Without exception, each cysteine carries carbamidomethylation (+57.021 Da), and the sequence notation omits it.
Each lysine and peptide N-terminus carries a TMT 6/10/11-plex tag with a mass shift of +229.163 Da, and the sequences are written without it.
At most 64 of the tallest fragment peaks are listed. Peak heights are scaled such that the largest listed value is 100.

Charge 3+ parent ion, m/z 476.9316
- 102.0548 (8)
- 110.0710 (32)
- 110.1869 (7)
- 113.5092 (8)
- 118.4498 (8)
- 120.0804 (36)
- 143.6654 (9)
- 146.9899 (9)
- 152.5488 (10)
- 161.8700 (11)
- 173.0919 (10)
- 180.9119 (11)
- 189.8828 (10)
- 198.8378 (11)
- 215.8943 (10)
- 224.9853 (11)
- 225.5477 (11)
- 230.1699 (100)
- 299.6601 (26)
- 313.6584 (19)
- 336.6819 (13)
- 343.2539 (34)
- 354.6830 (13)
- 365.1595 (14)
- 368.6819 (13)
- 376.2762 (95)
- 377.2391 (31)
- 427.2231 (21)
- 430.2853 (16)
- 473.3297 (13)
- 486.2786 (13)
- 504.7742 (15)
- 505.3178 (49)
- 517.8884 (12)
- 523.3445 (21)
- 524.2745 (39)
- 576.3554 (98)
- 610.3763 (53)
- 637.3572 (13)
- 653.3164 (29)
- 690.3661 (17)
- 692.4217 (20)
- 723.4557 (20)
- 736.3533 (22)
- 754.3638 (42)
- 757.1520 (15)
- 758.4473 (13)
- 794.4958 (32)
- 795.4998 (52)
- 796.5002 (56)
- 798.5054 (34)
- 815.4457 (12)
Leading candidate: FM[+15.9949]ETVAEK (0.99)
Chemical formula: C58[13C]8H107N11[15N]2O19S | Source protein: Clusterin (CLU, A0ABI7ZKA1) | Protein positions: 439-446 | Observed mass: 1427.773 Da
Labelled peaks:
mz,ion
102.0548,imm E
120.0804,imm F
230.1699,cleaved tag
376.2762,y(1)
377.2391,b(1)
505.3178,y(2)
524.2745,b(2)
576.3554,y(3)
653.3164,b(3)
690.3661,b(4)-64
736.3533,b(4)-18
754.3638,b(4)

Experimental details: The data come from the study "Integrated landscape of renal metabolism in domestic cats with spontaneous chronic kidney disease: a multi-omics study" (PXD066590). The sample originates from Felis catus. Sample details: material: kidney medulla. enzyme=trypsin. The instrument was Orbitrap Fusion Lumos.